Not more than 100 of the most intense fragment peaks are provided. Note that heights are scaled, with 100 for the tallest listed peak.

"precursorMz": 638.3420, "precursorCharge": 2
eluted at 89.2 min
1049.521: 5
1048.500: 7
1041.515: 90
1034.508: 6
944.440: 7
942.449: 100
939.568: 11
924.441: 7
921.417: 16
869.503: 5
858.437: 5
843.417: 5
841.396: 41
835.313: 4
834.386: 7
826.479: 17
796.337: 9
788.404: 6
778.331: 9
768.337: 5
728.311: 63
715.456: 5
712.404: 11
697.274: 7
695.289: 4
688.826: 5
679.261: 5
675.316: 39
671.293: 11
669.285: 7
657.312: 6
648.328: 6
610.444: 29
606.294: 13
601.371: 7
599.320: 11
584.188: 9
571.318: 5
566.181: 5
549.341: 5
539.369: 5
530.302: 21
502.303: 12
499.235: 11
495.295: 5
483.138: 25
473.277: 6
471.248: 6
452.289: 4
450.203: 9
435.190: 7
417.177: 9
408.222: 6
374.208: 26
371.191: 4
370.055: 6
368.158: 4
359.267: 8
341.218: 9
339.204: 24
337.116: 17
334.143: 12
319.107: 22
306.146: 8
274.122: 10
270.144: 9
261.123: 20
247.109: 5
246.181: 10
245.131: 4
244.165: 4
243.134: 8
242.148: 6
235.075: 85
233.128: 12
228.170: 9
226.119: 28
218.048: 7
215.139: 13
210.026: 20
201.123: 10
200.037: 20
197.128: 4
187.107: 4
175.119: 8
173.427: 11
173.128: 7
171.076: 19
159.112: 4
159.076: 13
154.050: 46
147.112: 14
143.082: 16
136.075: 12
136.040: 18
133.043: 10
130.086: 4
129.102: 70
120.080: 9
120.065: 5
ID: VKPYLPQIC[Carbamidomethyl]GT (0.70)
Measured neutral mass: 1274.669 Da
Interpreted peaks: 675.316 [y6], 319.107 [y3-H2O], 337.116 [y3], 826.479 [b7], 159.076 [y2-H2O], 136.075 [immonium Y], 939.568 [b8], 133.043 [immonium C(cam)], 228.170 [b2], 450.203 [y4], 601.371 [b5], 1048.500 [y9], 788.404 [y7], 657.312 [y6-H2O], 120.065 [y1]

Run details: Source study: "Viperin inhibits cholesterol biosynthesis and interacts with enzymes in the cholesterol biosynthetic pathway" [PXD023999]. The origin of the sample is Homo sapiens. The study asks how the antiviral protein viperin affects cholesterol biosynthesis and which proteins it binds. FLAG-tagged viperin or empty vector was expressed in HEK293T cells, and anti-FLAG immunoprecipitates were analysed by label-free proteomics in triplicate to define the viperin interactome. Conditions of this sample: strain: HEK293T; material: cells; genotype: 3x-FLAG-viperin overexpression; treatment: anti-FLAG pull-down; extract: anti-FLAG immunoprecipitation. Proteins were proteolysed with trypsin. Instrument: Orbitrap Fusion; fragmentation: HCD.